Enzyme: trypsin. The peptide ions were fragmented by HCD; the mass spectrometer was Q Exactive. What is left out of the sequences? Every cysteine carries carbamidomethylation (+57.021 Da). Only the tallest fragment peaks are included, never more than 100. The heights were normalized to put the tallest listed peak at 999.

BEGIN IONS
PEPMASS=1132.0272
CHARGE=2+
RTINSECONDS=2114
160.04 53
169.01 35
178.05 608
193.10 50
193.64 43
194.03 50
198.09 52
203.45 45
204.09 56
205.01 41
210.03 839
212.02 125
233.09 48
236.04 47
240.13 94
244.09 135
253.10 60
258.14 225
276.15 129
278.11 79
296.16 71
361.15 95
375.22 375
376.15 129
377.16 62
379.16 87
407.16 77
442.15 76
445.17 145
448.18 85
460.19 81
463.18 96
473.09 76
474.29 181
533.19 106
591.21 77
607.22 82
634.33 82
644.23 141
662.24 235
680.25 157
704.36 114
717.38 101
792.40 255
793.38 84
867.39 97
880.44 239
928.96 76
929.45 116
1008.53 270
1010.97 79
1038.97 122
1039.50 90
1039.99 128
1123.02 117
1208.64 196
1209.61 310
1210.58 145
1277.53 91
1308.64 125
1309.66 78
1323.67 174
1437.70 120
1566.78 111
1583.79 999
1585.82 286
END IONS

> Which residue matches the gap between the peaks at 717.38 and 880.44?
Subtraction gives 163.06, which matches the residue mass of tyrosine (Y) (163.06).

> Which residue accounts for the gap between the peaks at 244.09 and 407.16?
The two peaks differ by 163.07; this matches tyrosine (Y), residue mass 163.06.

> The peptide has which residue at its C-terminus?
That is lysine (K).

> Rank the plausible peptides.
1. AN[+0.9840]GYGSEPYDSIKYNEVVEK	fairly confident

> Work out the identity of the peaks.
276.15 y2 +EK | 375.22 y3 +V | 474.29 y4 +V | 717.38 y6 +NE | 880.44 y7 +Y | 1008.53 y8 +K | 1208.64 y10 +SI | 1323.67 y11 +D | 1583.79 y13 +PY | 792.40 y13++ | 928.96 y16++ +GSE | 244.09 b3 +AN[+0.9840]G | 407.16 b4 +Y | 680.25 b7 +GSE | 258.14 y2-H2O | 1566.78 y13-NH3 | 533.19 b6-H2O | 662.24 b7-H2O | 379.16 a4 | 1123.02 p-H2O++ | 278.11 internal-YN | 376.15 internal-PYD | 704.36 internal-PYDSIK | 929.45 y16++ iso1

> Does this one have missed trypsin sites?
Cleavage was missed after K13, for a total of 1.

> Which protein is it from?
(thale cress) hypothetical protein (AT9943_LOCUS17021, A0A7G2F1H0), residues 124 to 143 (shared; other genes: 2).